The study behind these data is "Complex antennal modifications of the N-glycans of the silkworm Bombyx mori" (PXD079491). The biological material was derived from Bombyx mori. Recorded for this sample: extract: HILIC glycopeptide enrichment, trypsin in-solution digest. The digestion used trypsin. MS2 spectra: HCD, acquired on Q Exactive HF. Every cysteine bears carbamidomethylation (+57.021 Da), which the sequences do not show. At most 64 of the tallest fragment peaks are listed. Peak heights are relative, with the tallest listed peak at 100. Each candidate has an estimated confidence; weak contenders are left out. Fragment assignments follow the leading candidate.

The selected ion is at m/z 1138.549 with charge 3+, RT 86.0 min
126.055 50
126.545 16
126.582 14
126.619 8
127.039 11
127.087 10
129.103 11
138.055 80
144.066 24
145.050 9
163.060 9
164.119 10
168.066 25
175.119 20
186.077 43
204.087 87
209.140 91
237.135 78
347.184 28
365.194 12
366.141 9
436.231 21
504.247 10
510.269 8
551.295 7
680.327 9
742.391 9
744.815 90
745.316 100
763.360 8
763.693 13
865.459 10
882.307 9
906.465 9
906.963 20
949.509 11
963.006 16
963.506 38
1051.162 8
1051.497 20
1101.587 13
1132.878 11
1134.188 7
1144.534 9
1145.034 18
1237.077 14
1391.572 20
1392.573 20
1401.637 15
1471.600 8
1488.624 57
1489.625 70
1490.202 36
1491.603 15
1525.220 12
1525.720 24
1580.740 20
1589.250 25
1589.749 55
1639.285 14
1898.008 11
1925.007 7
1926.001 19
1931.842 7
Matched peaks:
y1 +R: 175.119
y6: 882.307
y11: 1391.572
y12 +P: 1488.624
y12^2: 744.815
y28^2: 1525.220
y29^2 +Q: 1589.250
b2 +HV: 237.135
b3 +Q: 365.194
b4 +A: 436.231
b10: 1101.587
b10^2: 551.295
b14^2: 742.391
b18^2: 906.963
b19 +L: 1926.001
b19^2: 963.506
y12-NH3: 1471.600
y29-NH3^2: 1580.740
b3-H2O: 347.184
a2: 209.140
prec-NH3^3: 1132.878
internal PGQNI: 510.269
y12^2 M+1: 745.316
y11 M+1: 1392.573
y12 M+1: 1489.625
y28^2 M+1: 1525.720
y29^2 M+1: 1589.749
Call: HVQAPVTRPDAPVN[Deamidated]NTGGLPPGQNICEECER
Certainty: 0.70
Not ruled out: HVQAPVTRPDAPVNN[Deamidated]TGGLPPGQNICEECER - 0.15
Same sequence; the site is what is uncertain.